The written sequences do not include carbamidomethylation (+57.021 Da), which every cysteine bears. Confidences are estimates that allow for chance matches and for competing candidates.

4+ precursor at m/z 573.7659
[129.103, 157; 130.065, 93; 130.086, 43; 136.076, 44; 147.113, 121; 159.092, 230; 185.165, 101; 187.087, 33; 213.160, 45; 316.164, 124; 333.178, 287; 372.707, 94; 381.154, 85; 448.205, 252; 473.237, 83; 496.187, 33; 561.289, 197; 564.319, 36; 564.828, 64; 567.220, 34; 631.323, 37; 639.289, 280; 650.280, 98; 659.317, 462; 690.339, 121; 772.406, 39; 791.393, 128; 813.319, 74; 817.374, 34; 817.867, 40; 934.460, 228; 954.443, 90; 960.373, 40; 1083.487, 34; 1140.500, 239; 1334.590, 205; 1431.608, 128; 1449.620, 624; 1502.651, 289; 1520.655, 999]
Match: SKQEWLAN(deam)GHGEYTEIDGEK - 95%
Modified residues: deamidation on N8; Molecular formula: C99H146N26O37; Error: +0.1 ppm; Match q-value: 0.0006; Source protein: Thioredoxin domain-containing protein 9 (LOC113491665, A0A7E5V8D0); Residues: 48-67; Organism: Trichoplusia ni
What each peak is: 129.103 y1-H2O | 130.086 y1-NH3 | 136.076 Imm-Y | 147.113 y1 | 159.092 Imm-W | 333.178 y3 | 381.154 int AN(deam)GH | 448.205 y4 | 473.237 b4 | 561.289 y5 | 631.323 a5 | 639.289 y11^2+ | 659.317 b5 | 690.339 y6 | 772.406 b6 | 817.374 y15^2+ | 954.443 y8 | 1083.487 y9 | 1140.500 y10 | 1334.590 y12 | 1431.608 y13-H2O | 1449.620 y13 | 1502.651 y14-H2O | 1520.655 y14

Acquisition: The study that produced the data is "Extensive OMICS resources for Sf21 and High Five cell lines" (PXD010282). The study's record names Spodoptera frugiperda and Trichoplusia ni. The sample: strain: High Five; material: cells; extract: tryptic peptides, high pH reversed-phase prefractionated; method: MaxQuant Andromeda peak list, HCD FTMS. The peptides result from digestion with trypsin. Fragment peaks have been charge-reduced to 1+ wherever their charge could be determined.